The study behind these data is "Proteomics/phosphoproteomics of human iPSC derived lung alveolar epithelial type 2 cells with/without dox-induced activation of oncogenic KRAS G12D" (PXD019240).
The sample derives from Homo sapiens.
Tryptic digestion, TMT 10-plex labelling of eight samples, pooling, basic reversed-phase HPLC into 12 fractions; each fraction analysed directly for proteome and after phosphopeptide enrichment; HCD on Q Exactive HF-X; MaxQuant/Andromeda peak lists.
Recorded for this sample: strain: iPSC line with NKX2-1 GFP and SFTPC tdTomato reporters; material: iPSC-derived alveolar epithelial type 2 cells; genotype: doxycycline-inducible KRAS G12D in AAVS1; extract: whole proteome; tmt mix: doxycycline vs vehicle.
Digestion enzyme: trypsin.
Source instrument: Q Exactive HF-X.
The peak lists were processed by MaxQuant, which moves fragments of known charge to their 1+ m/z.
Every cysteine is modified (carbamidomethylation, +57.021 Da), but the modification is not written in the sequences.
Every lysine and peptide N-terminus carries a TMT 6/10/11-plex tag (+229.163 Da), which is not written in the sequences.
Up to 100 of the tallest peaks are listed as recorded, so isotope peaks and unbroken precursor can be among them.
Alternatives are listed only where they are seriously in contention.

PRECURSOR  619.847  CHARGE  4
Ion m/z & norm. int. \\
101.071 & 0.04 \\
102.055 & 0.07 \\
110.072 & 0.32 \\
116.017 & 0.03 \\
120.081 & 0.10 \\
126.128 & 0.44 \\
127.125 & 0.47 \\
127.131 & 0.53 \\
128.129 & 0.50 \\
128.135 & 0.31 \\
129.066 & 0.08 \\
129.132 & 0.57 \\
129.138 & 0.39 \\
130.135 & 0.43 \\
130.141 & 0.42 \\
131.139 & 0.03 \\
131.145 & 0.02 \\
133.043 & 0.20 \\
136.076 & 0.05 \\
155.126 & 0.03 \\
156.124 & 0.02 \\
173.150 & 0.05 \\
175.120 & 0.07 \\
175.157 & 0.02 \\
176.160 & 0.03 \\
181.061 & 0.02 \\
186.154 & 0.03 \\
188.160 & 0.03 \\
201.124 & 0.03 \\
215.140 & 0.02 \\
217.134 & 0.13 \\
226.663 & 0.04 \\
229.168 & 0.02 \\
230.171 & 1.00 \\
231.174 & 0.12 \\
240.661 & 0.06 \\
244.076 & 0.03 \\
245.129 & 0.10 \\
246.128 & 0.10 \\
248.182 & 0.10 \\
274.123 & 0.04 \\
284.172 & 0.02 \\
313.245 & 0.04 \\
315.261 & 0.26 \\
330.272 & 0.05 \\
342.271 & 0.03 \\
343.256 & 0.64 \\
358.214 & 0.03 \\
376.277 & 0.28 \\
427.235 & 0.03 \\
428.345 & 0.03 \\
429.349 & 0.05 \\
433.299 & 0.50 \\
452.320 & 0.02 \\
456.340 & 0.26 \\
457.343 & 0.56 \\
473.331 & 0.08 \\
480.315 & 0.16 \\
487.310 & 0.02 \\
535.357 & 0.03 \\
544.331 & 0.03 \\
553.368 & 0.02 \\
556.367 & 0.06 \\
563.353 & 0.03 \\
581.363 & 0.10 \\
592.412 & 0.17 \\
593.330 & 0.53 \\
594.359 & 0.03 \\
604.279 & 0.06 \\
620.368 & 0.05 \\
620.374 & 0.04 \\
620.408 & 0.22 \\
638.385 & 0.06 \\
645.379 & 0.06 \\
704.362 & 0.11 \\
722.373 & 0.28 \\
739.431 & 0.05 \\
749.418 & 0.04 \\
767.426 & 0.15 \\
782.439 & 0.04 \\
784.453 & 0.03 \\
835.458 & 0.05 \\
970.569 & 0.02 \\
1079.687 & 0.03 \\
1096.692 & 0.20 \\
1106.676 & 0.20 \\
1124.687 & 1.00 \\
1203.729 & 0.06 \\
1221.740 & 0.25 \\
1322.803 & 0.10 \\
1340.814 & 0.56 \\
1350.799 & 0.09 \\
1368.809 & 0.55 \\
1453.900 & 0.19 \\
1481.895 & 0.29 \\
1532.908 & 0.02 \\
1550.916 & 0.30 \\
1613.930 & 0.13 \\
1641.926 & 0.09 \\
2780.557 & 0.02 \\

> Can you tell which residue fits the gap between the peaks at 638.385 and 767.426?
Subtraction gives 129.041, which matches the residue mass of glutamate (E) (129.043).

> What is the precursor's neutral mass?
Subtract 1.00728 from the m/z and multiply the result by 4: 2475.359 Da.

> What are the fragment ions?
  376.277 y1 +K
  433.299 y2 +G
  593.330 y3 +C
  722.373 y4 +E
  835.458 y5 +I
  343.256 b1 +I
  480.315 b2 +H
  240.661 b2++
  581.363 b3 +T
  638.385 b4 +G
  767.426 b5 +E
  1124.687 b6 +K
  1221.740 b7 +P
  1368.809 b8 +F
  1481.895 b9 +L
  1641.926 b10 +C
  704.362 y4-H2O
  563.353 b3-H2O
  749.418 b5-H2O
  1106.676 b6-H2O
  1203.729 b7-H2O
  1350.799 b8-H2O
  315.261 a1
  452.320 a2
  553.368 a3
  739.431 a5
  1096.692 a6
  1340.814 a8
  1453.900 a9
  1613.930 a10
  217.134 internal PF-CO
  245.129 internal PF
  246.128 internal LC-CO
  274.123 internal LC
  358.214 internal PFL
  487.310 internal EK
  544.331 internal GEK
  645.379 internal TGEK
  102.055 Imm-E
  110.072 Imm-H
  120.081 Imm-F
  133.043 Imm-C(cam)
  230.171 whole tag
  126.128 reporter ion
  127.125 reporter ion
  127.131 reporter ion
  128.129 reporter ion
  128.135 reporter ion
  129.132 reporter ion
  129.138 reporter ion
  130.135 reporter ion
  130.141 reporter ion
  131.139 reporter ion
  131.145 reporter ion
  231.174 whole tag isotope

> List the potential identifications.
{"IHTGEKPFLCIECGK": "99%"}

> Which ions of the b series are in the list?
b1, b2, b3, b4, b5, b6, b7, b8, b9 and b10.

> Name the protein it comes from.
Zinc finger protein 189 (ZNF189, O75820), residues 337 to 351.

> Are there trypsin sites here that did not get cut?
The peptide contains none.

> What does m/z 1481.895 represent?
m/z 1481.895 represents b9, namely the first 9 residues (IHTGEKPFL), charge 1+.